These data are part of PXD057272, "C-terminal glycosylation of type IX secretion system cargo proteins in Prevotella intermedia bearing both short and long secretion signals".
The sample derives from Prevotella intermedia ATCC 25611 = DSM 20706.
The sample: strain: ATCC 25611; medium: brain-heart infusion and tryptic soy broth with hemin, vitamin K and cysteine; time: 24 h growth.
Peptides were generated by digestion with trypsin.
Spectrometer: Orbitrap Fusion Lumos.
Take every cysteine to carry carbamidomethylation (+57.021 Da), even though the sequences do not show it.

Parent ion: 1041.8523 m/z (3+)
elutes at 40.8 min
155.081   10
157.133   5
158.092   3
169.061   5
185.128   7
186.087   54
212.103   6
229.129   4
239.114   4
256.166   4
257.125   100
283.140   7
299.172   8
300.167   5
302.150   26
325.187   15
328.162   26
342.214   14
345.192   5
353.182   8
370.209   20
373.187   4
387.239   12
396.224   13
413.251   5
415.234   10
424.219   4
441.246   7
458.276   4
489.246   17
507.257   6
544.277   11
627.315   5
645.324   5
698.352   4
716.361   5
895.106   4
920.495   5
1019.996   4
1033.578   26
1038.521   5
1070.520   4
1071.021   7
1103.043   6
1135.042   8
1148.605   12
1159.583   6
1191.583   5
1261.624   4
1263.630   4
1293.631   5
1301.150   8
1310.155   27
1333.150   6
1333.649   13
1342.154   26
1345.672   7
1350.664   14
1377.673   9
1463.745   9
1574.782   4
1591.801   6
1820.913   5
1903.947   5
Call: ANAIAPGFIETAM[Oxidation]TQQLSDDIRKEW[Oxidation]ASK - likely, 70%
Peak assignments: 155.081 internal PG, 157.133 internal AI-CO, 158.092 a2+, 169.061 b2-NH3+, 185.128 internal AI, 186.087 b2+, 229.129 a3+, 239.114 b3-H2O+, 256.166 internal AIA, 257.125 b3+, 299.172 internal NAI, 302.150 internal PGF, 342.214 a4+, 353.182 b4-NH3+, 370.209 b4+, 373.187 internal APGF, 413.251 a5+, 415.234 internal PGFI, 424.219 b5-NH3+, 441.246 b5+, 489.246 y4-H2O+, 507.257 y4+, 544.277 internal PGFIE, 645.324 internal PGFIET, 920.495 y7+, 1019.996 y17++, 1033.578 y8+, 1038.521 y18-CH4SO++, 1070.520 y18++, 1071.021 y18++ M+1, 1103.043 y19-CH4SO++, 1135.042 y19++, 1148.605 y9+, 1159.583 y20-CH4SO++, 1191.583 y20++, 1261.624 y22-CH4SO++, 1263.630 y10+, 1293.631 y22++, 1310.155 y23-CH4SO++, 1333.150 y23-H2O++, 1333.649 y11-NH3+, 1342.154 y23++, 1345.672 y24-CH4SO++, 1350.664 y11+, 1377.673 y24++, 1463.745 y12+, 1574.782 y13-NH3+, 1591.801 y13+, 1820.913 y15+, 1903.947 y16-CH4SO+